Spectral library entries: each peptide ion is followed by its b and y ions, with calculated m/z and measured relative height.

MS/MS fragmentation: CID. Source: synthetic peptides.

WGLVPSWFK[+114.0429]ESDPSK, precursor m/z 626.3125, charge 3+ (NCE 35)
711.338,100 (y11^2)
331.198,54 (y3)
845.925,52 (y14^2)
760.873,45 (y12^2)
817.415,36 (y13^2)
773.870,33 (b12^2)
662.299,31 (y6)
357.192,23 (b3)
456.261,20 (b4)
526.256,20 (y8^2)
826.425,20 (b7)
533.257,18 (y5)
452.722,12 (y7^2)
865.912,12 (b14^2)
244.108,11 (b2)
446.225,10 (y4)
662.812,9 (y10^2)
904.437,7 (y7)
608.319,6 (b9^2)
234.145,3 (y2)
1051.505,3 (y8)
619.296,2 (y9^2)
640.345,2 (b6)
973.493,2 (b8)
553.313,1 (b5)
1421.670,1 (y11)

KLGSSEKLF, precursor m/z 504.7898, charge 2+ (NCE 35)
422.250,100 (b8^2)
730.409,48 (b7)
767.393,38 (y7)
880.477,32 (y8)
355.690,24 (y6^2)
602.314,24 (b6)
279.170,21 (y2)
843.493,12 (b8)
242.186,11 (b2)
166.086,9 (y1)
407.265,8 (y3)
473.272,7 (b5)
440.742,3 (y8^2)
623.340,3 (y5)
710.372,3 (y6)
365.708,2 (b7^2)
386.240,2 (b4)
536.308,2 (y4)

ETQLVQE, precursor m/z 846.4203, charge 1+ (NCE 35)
571.309,100 (b5)
699.367,32 (b6)
472.240,22 (b4)
359.156,7 (b3)
616.330,6 (y5)
375.187,5 (y3)
488.271,5 (y4)
276.119,3 (y2)

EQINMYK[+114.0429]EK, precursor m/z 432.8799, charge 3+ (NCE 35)
463.724,100 (y6^2)
520.266,51 (y7^2)
341.182,21 (y4^2)
406.702,19 (y5^2)
518.293,13 (y3)
681.357,7 (y4)
259.650,5 (y3^2)
276.155,5 (y2)
616.276,5 (b5)
258.108,2 (b2)
485.235,2 (b4)
511.242,2 (b7^2)
147.113,1 (y1)
575.763,1 (b8^2)

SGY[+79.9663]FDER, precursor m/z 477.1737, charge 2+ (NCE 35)
304.162,100 (y2)
650.186,73 (b5)
566.257,53 (y4)
388.090,42 (b3)
809.287,38 (y5)
433.658,28 (y6^2)
419.188,18 (y3)
175.119,10 (y1)
535.159,7 (b4)
145.061,4 (b2)
779.228,4 (b6)
866.308,4 (y6)
405.147,2 (y5^2)

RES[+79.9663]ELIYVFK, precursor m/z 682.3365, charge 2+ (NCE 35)
556.313,100 (y4)
808.360,88 (b6)
294.181,85 (y2)
1070.492,84 (b8)
971.423,68 (b7)
911.524,63 (y7)
393.250,32 (y3)
1217.560,30 (b9)
286.151,29 (b2)
669.397,27 (y5)
782.481,22 (y6)
695.276,20 (b5)
1078.522,19 (y8)
535.750,12 (b8^2)
582.192,11 (b4)
486.215,7 (b7^2)
604.286,5 (y9^2)
539.765,4 (y8^2)
391.744,3 (y6^2)
453.149,3 (b3)
456.265,3 (y7^2)
609.284,3 (b9^2)
1207.565,3 (y9)
335.202,2 (y5^2)
404.684,1 (b6^2)

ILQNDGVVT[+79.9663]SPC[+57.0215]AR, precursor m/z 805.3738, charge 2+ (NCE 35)
503.239,100 (y4)
771.286,57 (y6)
870.354,54 (y7)
1026.444,47 (y9)
590.271,46 (y5)
584.304,43 (b5)
692.290,42 (y12^2)
740.394,35 (b7)
469.277,22 (b4)
748.832,22 (y13^2)
1255.514,19 (y11)
839.462,18 (b8)
641.325,16 (b6)
1141.471,14 (y10)
406.187,10 (y3)
355.234,9 (b3)
969.422,7 (y8)
571.239,6 (y10^2)
1107.508,6 (b10)
628.260,5 (y11^2)
246.156,3 (y2)
485.215,3 (y8^2)
513.726,3 (y9^2)
1020.476,3 (b9)
1204.561,3 (b11)
435.681,2 (y7^2)
227.175,1 (b2)
1364.592,1 (b12)
1435.629,1 (b13)

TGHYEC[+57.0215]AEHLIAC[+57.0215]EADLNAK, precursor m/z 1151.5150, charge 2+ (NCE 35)
991.451,100 (y9)
1311.579,94 (b11)
1072.480,80 (y18^2)
1078.462,71 (b19^2)
1198.495,63 (b10)
1104.535,54 (y10)
1354.678,46 (y12)
1382.616,46 (b12)
1085.411,43 (b9)
1042.944,41 (b18^2)
920.414,38 (y8)
948.352,38 (b8)
1217.620,33 (y11)
1857.753,32 (b16)
445.277,28 (y4)
1003.951,28 (y17^2)
985.922,26 (b17^2)
1714.789,21 (y15)
929.380,20 (b16^2)
1483.721,19 (y13)
1671.689,19 (b14)
1554.758,18 (y14)
760.384,17 (y7)
819.309,16 (b7)
588.241,14 (b5)
1843.831,13 (y16)
1970.837,13 (b17)
631.341,12 (y6)
1742.726,12 (b15)
560.304,11 (y5)
1542.646,10 (b13)
748.272,8 (b6)
836.348,8 (b14^2)
1100.991,7 (y19^2)
871.867,6 (b15^2)
459.199,5 (b4)
857.898,5 (y15^2)
742.364,4 (y13^2)
332.193,3 (y3)
656.293,3 (b11^2)
691.812,3 (b12^2)
922.419,3 (y16^2)
599.751,2 (b10^2)
771.827,1 (b13^2)
777.883,1 (y14^2)